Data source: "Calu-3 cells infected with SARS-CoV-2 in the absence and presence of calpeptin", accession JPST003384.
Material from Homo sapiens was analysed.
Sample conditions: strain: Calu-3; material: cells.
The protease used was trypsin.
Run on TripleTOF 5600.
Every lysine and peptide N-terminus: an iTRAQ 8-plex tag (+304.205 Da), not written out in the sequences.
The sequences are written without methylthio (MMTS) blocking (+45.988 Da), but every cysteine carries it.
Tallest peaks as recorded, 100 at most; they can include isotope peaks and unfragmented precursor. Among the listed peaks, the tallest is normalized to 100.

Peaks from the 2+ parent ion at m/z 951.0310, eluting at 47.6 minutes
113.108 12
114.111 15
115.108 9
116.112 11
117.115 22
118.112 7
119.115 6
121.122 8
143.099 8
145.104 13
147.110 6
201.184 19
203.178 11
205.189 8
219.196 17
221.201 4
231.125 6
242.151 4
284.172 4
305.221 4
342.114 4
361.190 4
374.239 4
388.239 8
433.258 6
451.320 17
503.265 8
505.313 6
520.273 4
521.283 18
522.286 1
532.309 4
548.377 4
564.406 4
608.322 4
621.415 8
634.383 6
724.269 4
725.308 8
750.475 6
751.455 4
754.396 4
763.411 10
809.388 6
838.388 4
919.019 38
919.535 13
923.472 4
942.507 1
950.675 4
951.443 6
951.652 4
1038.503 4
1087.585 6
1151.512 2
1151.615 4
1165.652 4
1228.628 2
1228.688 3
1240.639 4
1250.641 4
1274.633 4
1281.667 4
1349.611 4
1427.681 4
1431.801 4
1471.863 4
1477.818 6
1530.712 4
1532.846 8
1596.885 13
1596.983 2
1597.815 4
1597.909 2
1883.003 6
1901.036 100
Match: TDLEM[+15.9949]QIEGLK [99%]
Mods: oxidation on M5
Molecular formula: C68[13C]14H141N19[15N]2O27S
Intensity explained: 30%
Measured neutral mass: 1900.047 Da
Order not shown by the fragments: T1-D2, M5-Q6
Fragment annotation:
117.115: tag reporter
521.283: b2+
451.320: y1+
114.111: tag reporter
113.108: tag reporter
116.112: tag reporter
763.411: b4+
115.108: tag reporter
121.122: tag reporter
621.415: y3+
118.112: tag reporter
119.115: tag reporter
634.383: b3+
750.475: y4+
1477.818: y10-H2O+
564.406: y2+
1038.503: b6+
1151.615: b7+
1250.641: y8-NH3+
1431.801: y10-CH4SO+
522.286: b2+ iso1
942.507: precursor-NH3++